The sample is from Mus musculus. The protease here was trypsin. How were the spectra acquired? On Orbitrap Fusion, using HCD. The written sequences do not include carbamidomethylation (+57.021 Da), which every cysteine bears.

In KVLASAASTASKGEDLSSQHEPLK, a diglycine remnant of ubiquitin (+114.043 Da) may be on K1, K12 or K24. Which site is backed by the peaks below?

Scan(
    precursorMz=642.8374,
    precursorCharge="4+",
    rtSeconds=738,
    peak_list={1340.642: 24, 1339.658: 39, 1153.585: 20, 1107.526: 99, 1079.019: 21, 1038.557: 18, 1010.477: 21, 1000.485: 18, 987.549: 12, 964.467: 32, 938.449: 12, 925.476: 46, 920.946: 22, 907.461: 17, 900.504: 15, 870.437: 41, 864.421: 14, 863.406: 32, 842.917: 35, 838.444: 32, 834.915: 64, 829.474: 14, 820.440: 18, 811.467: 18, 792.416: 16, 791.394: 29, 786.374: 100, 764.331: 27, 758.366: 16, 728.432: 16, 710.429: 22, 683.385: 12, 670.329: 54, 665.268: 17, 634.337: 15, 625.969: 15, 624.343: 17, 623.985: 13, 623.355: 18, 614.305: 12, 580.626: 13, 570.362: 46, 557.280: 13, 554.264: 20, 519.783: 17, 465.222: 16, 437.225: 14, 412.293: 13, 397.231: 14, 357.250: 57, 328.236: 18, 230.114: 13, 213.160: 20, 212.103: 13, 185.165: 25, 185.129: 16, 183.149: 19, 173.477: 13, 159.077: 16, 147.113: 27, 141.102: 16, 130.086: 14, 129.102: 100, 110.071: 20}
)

K12 bears the modification, and the peptide is KVLASAASTASK[GG]GEDLSSQHEPLK. Putting the modification on K12 matches b6 at 570.362, y14++ at 834.915 and y15++ at 870.437; putting it on K1 does not. Take y3 at 357.250, y12++ at 670.329 and y8 at 925.476: this evidence fits K12 and not K24.

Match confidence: almost certain
Ion assignments: immonium H = 110.071; y1-H2O = 129.102; y1-NH3 = 130.086; y1 = 147.113; int AS = 159.077; int LA = 185.129; int VL-CO = 185.165; int ASA-H2O = 212.103; int VL = 213.160; int ASA = 230.114; y3 = 357.250; b4 = 412.293; y9++ = 519.783; b6 = 570.362; y15+++ = 580.626; y16+++ = 614.305; y5 = 623.355; y12++ = 670.329; b8-H2O = 710.429; b8 = 728.432; y13++ = 791.394; b9-H2O = 811.467; y7-H2O = 820.440; b9 = 829.474; y14++ = 834.915; y7 = 838.444; y15++ = 870.437; b10 = 900.504; y8-H2O = 907.461; y16++ = 920.946; y8 = 925.476; y17++ = 964.467; b11 = 987.549; y9 = 1038.557; y20++ = 1079.019; y10 = 1153.585; y12 = 1339.658